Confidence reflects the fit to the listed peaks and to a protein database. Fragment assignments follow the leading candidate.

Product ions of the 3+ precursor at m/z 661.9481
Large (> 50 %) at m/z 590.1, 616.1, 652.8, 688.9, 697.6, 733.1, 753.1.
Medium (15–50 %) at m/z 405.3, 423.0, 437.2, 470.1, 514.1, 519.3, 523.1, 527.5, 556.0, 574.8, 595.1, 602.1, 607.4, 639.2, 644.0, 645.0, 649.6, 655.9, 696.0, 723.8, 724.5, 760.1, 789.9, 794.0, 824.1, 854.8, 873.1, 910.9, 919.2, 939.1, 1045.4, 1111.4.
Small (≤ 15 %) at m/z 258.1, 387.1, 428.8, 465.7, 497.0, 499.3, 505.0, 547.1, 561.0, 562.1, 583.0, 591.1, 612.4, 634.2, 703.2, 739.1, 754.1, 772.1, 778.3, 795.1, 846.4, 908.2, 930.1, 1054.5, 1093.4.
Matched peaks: {"519.3": "y(4)", "590.1": "y(5)", "753.1": "y(6)", "939.1": "y(7)", "470.1": "y(7)++", "527.5": "y(8)++", "1111.4": "y(9)", "556.0": "y(9)++", "703.2": "b(6)", "760.1": "b(7)", "873.1": "b(8)", "437.2": "b(8)++", "930.1": "b(9)", "465.7": "b(9)++", "1045.4": "b(10)", "523.1": "b(10)++", "697.6": "b(12)++", "733.1": "b(13)++", "854.8": "b(15)++", "919.2": "b(16)++", "514.1": "b(10)-H2O++", "387.1": "b(3) or y(3)-H2O", "616.1": "b(5) or b(11)++", "655.9": "p-H2O+++", "591.1": "y(5) isotope", "754.1": "y(6) isotope"}
First choice: RDDDNSGLGDWYANEEK
Confidence: 99%
Chemical formula: C82H118N24O34
Theoretical neutral mass: 1982.8242 Da
Error: -0.9 ppm
Matched intensity: 53%
Backbone bonds with an ion: 10 of 16
Precursor neutral mass: 1982.822 Da

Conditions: Digestion enzyme: trypsin. Recorded with CID fragmentation (instrument: Orbitrap Fusion Lumos). Fragments were measured at unit resolution, so match them within 0.5 m/z.